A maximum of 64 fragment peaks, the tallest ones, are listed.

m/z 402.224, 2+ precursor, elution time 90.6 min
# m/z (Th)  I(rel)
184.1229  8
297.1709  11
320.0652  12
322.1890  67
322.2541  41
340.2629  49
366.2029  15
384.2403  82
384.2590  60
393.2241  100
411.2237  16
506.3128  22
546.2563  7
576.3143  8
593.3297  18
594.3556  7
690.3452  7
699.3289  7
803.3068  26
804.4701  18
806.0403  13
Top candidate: (pyro)-QVSLAFR (high, 99%)
Calculated mass: 802.4337 Da
Explained intensity: 41%
Bonds covered: 4 of 6
Source protein: Anoctamin (D915_000900, A0A4E0S3V9)
Residues: 496-502
Taxon: Fasciola hepatica
Neutral mass: 802.433 Da
Order taken from the database: Q1-V2, F6-R7
Ion assignments:
* 297.1709 = y5++
* 322.1890 = y2
* 393.2241 = y3
* 411.2237 = b4
* 506.3128 = y4
* 576.3143 = y5-NH3
* 593.3297 = y5

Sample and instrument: Organism: Fasciola hepatica. Experimental condition: material: extracellular vesicles from excretory-secretory products; time: adult stage, 5 h culture; extract: gravity flow dialysis isolation. Proteolysis: trypsin.